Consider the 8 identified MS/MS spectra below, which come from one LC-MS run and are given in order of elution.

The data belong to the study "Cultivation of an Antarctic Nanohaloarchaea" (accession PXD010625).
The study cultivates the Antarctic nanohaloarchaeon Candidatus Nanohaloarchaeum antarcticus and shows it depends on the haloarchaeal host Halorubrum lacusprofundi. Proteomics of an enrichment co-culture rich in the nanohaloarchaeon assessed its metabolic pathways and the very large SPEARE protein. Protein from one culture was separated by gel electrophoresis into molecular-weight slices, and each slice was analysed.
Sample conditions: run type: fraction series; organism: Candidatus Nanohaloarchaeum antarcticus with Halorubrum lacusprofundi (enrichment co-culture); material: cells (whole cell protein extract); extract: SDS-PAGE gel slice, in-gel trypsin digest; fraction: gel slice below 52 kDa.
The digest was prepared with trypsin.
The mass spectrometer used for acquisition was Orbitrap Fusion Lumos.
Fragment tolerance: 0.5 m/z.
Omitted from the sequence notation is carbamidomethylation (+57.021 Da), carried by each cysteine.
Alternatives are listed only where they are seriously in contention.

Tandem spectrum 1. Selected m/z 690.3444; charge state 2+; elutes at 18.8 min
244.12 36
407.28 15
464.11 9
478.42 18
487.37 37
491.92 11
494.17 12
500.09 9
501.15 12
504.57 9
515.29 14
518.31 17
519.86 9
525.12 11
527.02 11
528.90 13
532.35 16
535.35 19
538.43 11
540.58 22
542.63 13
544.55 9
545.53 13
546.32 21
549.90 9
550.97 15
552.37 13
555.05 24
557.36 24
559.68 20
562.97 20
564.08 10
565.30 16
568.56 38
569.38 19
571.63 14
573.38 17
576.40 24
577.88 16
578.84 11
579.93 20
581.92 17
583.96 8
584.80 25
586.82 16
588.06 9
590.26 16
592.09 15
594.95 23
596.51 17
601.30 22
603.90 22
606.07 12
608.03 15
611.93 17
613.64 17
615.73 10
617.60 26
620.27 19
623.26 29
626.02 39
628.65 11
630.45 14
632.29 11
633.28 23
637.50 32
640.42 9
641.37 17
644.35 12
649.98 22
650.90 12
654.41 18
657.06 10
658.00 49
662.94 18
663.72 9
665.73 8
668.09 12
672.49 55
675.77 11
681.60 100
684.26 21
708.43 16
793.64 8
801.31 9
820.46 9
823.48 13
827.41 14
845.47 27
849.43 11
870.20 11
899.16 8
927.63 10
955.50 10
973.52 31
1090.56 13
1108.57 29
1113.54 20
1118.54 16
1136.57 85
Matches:
#1 EHADRVHQYPK - very high
Ion assignments: y2 = 244.12, y3 = 407.28, y4 = 535.35, y5 = 672.49, y7 = 927.63, y9 = 1113.54, y10^2 = 626.02, b6 = 708.43, b7 = 845.47, b8 = 973.52, b8^2 = 487.37, b9 = 1136.57, y4-NH3 = 518.31, b7-H2O = 827.41, b8-H2O = 955.50, b9-H2O = 1118.54, p-H2O^2 = 681.60

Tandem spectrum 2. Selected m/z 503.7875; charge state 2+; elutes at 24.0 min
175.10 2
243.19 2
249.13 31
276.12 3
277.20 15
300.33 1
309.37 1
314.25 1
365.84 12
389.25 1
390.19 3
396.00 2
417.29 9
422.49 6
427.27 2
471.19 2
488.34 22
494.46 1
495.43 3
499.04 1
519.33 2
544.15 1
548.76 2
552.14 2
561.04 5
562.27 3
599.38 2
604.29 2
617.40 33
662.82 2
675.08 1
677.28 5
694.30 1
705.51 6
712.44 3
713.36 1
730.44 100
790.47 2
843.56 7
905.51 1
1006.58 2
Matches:
#1 YILEAGGKR - very high
Ion assignments: y4 = 417.29, y5 = 488.34, y6 = 617.40, y7 = 730.44, y7^2 = 365.84, y8 = 843.56, y8^2 = 422.49, b2 = 277.20, b3 = 390.19, b4 = 519.33, y7-H2O = 712.44, a2 = 249.13

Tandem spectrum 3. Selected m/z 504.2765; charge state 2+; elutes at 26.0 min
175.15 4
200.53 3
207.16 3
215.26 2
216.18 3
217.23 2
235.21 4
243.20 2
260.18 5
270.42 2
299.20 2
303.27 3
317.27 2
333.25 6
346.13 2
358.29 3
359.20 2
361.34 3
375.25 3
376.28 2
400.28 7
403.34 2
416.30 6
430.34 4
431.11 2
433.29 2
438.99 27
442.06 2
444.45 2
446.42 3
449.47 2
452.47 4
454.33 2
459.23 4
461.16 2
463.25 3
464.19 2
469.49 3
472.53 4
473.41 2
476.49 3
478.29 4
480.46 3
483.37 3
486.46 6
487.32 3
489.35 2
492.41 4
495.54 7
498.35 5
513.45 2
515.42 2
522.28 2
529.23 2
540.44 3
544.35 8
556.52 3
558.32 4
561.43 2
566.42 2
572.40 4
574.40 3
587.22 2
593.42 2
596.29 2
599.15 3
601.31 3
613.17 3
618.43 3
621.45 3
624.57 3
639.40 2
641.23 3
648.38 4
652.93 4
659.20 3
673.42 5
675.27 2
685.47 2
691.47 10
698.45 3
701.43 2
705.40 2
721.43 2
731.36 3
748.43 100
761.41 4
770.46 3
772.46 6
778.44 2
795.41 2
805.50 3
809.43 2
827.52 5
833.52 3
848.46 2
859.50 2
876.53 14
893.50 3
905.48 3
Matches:
#1 MKGFQLQR - very high
Ion assignments: y1 = 175.15, y2 = 303.27, y3 = 416.30, y4 = 544.35, y5 = 691.47, y6 = 748.43, y7 = 876.53, y7^2 = 438.99, b2 = 260.18, b3 = 317.27, b6 = 705.40, b7 = 833.52, y6-NH3 = 731.36, y7-NH3 = 859.50, b2-NH3 = 243.20, b3-H2O = 299.20, b5-H2O = 574.40

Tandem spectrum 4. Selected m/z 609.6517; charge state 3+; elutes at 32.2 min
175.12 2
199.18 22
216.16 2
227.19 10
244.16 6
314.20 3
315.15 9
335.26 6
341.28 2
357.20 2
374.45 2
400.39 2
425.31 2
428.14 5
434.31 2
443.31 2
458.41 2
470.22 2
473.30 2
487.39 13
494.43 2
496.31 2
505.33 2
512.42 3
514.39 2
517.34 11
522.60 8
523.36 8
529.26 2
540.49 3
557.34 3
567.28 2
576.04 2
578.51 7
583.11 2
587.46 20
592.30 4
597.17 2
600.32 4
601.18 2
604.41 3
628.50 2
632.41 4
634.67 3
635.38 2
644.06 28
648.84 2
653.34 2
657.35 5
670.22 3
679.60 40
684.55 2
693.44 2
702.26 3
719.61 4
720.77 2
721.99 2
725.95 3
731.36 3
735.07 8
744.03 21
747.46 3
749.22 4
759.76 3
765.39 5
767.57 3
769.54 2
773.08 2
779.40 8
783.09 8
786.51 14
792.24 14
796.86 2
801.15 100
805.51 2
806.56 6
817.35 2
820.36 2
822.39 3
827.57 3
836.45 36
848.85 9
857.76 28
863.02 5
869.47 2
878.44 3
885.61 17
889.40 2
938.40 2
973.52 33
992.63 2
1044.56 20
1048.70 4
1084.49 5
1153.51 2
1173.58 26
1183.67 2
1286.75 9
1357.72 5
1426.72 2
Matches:
#1 LLNEAIEAHGFDGTALR - very high
Ion assignments: y1 = 175.12, y5 = 517.34, y6 = 632.41, y7 = 779.40, y8 = 836.45, y9 = 973.52, y10 = 1044.56, y11 = 1173.58, y11^2 = 587.46, y12 = 1286.75, y12^2 = 644.06, y13 = 1357.72, y13^2 = 679.60, y14^2 = 744.03, y15^2 = 801.15, y16^2 = 857.76, b2 = 227.19, b4 = 470.22, b10 = 1048.70, b13^2 = 684.55, y4-NH3 = 443.31, b7-H2O = 765.39, a2 = 199.18, y9^2 or b9-H2O^2 = 487.39, b14^2 or y14-H2O^2 = 735.07, y15-H2O^2 or y15-NH3^2 = 792.24, y16-NH3^2 or y16-H2O^2 = 848.85

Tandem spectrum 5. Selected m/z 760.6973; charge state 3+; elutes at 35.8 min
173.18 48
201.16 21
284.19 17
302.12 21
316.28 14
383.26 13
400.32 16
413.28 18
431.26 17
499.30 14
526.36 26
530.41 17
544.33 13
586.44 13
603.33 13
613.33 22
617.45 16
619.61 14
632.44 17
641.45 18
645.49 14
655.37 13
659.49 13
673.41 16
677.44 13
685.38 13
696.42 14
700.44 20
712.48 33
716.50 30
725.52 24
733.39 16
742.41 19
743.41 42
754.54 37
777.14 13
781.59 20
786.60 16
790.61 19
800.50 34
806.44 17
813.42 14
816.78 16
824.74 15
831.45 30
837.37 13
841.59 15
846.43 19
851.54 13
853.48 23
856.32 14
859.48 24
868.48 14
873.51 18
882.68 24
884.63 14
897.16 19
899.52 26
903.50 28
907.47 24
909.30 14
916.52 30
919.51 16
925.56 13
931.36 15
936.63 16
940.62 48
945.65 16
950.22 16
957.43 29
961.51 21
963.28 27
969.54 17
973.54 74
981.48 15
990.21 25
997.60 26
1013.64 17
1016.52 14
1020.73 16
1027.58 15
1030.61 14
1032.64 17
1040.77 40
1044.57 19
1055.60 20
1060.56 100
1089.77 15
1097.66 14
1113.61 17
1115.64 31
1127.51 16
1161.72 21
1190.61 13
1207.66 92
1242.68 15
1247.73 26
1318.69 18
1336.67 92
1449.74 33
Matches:
#1 SITVDGEEIEFSGGFADLHTR - very high
Ion assignments: y3 = 413.28, y4 = 526.36, y5 = 641.45, y6 = 712.48, y7 = 859.48, y8 = 916.52, y9 = 973.54, y10 = 1060.56, y11 = 1207.66, y12 = 1336.67, y13 = 1449.74, y13^2 = 725.52, y17^2 = 940.62, y18^2 = 990.21, y19^2 = 1040.77, b2 = 201.16, b3 = 302.12, b8 = 831.45, y8-NH3 = 899.52, y11-NH3 = 1190.61, b3-H2O = 284.19, b4-H2O = 383.26, b8-H2O = 813.42, b12-H2O^2 = 645.49, b20-H2O^2 = 1044.57, a2 = 173.18

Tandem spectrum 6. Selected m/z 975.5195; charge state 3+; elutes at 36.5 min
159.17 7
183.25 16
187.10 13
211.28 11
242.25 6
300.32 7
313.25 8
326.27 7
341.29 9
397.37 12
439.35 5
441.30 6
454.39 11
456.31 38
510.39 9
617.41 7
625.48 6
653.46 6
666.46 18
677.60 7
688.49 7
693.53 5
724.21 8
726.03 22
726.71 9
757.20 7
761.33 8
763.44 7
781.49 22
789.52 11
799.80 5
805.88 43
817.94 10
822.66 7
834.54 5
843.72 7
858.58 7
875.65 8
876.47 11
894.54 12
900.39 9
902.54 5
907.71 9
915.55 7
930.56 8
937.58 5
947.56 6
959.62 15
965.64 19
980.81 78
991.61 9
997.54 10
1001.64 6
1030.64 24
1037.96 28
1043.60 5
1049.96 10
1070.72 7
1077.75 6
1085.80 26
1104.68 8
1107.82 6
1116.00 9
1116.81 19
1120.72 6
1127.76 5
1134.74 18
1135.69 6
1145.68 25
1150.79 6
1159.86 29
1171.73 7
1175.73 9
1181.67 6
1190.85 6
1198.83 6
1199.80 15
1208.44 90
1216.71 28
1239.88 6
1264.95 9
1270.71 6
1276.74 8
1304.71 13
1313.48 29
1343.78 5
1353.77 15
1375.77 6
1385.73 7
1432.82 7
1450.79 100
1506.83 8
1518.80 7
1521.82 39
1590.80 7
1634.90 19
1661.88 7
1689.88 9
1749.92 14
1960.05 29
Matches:
#1 SVIPLPSGVDPIDIAPHADAGITAYHAVK - very high
Ion assignments: y4 = 454.39, y5 = 617.41, y6 = 688.49, y7 = 789.52, y8 = 902.54, y9 = 959.62, y10 = 1030.64, y11 = 1145.68, y12 = 1216.71, y13 = 1353.77, y14 = 1450.79, y14^2 = 726.03, y15 = 1521.82, y15^2 = 761.33, y16 = 1634.90, y16^2 = 817.94, y17 = 1749.92, y17^2 = 875.65, y19 = 1960.05, y19^2 = 980.81, y20^2 = 1037.96, y22^2 = 1116.00, y23^2 = 1159.86, y24^2 = 1208.44, y24^3 = 805.88, y25^2 = 1264.95, y26^2 = 1313.48, b2 = 187.10, b4 = 397.37, b5 = 510.39, b10 = 965.64, b12 = 1175.73, y14-H2O = 1432.82, y23-H2O^2 = 1150.79, b10-H2O = 947.56, b14-H2O^2 = 693.53, a7 = 666.46, a9 = 822.66, a10 = 937.58

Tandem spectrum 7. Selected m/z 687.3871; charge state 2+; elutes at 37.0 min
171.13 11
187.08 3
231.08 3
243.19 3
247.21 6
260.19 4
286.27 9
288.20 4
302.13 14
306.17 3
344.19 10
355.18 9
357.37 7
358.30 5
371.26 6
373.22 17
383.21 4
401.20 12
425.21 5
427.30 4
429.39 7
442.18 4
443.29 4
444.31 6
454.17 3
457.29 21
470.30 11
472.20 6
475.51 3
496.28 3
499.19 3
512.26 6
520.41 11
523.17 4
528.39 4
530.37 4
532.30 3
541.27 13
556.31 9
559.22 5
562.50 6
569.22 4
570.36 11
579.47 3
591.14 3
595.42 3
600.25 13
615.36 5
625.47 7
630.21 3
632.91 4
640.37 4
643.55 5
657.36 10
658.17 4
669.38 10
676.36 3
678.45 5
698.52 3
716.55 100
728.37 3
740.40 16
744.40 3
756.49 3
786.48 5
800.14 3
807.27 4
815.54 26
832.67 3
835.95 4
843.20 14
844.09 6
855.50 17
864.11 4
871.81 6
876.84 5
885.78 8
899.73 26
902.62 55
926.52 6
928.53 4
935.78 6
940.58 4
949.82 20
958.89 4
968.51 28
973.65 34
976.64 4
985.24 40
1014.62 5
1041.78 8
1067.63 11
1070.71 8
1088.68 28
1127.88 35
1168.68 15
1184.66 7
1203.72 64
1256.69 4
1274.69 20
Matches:
#1 VADDASVPVFLIK - very high
Ion assignments: y2 = 260.19, y4 = 520.41, y6 = 716.55, y7 = 815.54, y8 = 902.62, y9 = 973.65, y10 = 1088.68, y11 = 1203.72, y12 = 1274.69, b2 = 171.13, b3 = 286.27, b4 = 401.20, b5 = 472.20, b6 = 559.22, y2-NH3 = 243.19, y6-H2O = 698.52, y10-H2O = 1070.71, y12-H2O = 1256.69, b4-H2O = 383.21, b5-H2O = 454.17, b6-H2O = 541.27, b7-H2O = 640.37, a5 = 444.31, y3 or a4 = 373.22, p-H2O^2 = 678.45

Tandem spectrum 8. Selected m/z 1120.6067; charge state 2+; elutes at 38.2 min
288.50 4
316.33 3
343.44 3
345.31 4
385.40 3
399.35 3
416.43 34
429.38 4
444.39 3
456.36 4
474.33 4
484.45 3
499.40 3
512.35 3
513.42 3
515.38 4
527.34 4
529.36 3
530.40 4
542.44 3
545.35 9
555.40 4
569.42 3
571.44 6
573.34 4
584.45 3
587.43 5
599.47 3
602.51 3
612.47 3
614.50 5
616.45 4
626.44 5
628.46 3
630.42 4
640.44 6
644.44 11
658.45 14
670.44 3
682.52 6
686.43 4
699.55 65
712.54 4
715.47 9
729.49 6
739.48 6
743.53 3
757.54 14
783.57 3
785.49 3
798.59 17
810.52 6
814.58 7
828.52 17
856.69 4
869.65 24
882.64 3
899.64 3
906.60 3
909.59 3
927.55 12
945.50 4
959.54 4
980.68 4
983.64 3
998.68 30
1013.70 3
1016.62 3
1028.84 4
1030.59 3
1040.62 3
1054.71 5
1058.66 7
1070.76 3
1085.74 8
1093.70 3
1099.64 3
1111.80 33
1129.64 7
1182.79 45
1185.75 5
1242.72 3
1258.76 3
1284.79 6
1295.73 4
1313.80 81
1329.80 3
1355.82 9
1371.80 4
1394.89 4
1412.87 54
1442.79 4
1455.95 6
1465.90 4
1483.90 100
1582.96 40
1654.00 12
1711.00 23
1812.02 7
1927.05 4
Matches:
#1 IAEDTGAVAVMALEAVPADIRK - very high
Ion assignments: y3 = 416.43, y5 = 602.51, y6 = 699.55, y7 = 798.59, y8 = 869.65, y9 = 998.68, y11 = 1182.79, y12 = 1313.80, y13 = 1412.87, y14 = 1483.90, y15 = 1582.96, y16 = 1654.00, y17 = 1711.00, y18 = 1812.02, y18^2 = 906.60, y19 = 1927.05, b4 = 429.38, b5 = 530.40, b6 = 587.43, b7 = 658.45, b8 = 757.54, b9 = 828.52, b10 = 927.55, b11 = 1058.66, b12 = 1129.64, b13 = 1242.72, b14 = 1371.80, b15 = 1442.79, y3-NH3 = 399.35, y4-H2O = 513.42, y5-H2O = 584.45, y6-NH3 = 682.52, y9-H2O = 980.68, y10-H2O = 1093.70, y12-H2O = 1295.73, y13-H2O = 1394.89, y14-H2O = 1465.90, b5-H2O = 512.35, b6-H2O = 569.42, b7-H2O = 640.44, b8-H2O = 739.48, b9-H2O = 810.52, b10-H2O = 909.59, b11-H2O = 1040.62, a7 = 630.42, a8 = 729.49, a10 = 899.64, a11 = 1030.59